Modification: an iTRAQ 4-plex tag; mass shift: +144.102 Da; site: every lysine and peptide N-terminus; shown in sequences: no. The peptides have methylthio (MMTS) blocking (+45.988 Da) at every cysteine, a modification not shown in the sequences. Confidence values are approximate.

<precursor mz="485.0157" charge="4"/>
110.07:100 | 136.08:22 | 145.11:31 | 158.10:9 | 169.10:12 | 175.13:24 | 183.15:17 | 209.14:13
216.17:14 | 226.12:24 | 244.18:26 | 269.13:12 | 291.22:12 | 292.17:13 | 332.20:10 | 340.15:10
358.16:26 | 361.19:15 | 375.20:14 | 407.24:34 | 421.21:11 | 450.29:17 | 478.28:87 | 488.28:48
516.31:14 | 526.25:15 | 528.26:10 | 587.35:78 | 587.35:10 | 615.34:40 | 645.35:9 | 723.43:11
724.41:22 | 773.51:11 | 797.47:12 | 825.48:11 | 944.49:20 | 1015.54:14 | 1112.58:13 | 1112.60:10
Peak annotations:
| m/z | ion |
|---|---|
| 375.20 | y3 +AER |
| 488.28 | y4 +L |
| 587.35 | y5 +V |
| 724.41 | y6 +H |
| 944.49 | y8 +GY |
| 1015.54 | y9 +A |
| 1112.58 | y10 +P |
| 244.18 | b1 +V |
| 407.24 | b2 +Y |
| 478.28 | b3 +A |
| 615.34 | b4 +H |
| 825.48 | b6 +PL |
| 450.29 | a3 |
| 587.35 | a4 |
| 136.08 | imm. Y |
Suggested sequence: VYAHPLPAGYHVLAER
P(correct): 99%
Alternatives: n/a
Calculated monoisotopic mass: 1936.0441 Da; Mass error: -5.4 ppm; Observed mass: 1936.034 Da

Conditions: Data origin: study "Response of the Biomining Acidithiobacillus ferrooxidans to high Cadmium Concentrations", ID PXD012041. The sample derives from Acidithiobacillus ferrooxidans ATCC 53993. Sample details: strain: ATCC 53993; material: cells; itraq mix: control (114), adapted to 100 mM CdSO4 (115), 60 min shock in 75 mM CdSO4 (116). Digestion was done with trypsin. Data acquired on TripleTOF 5600.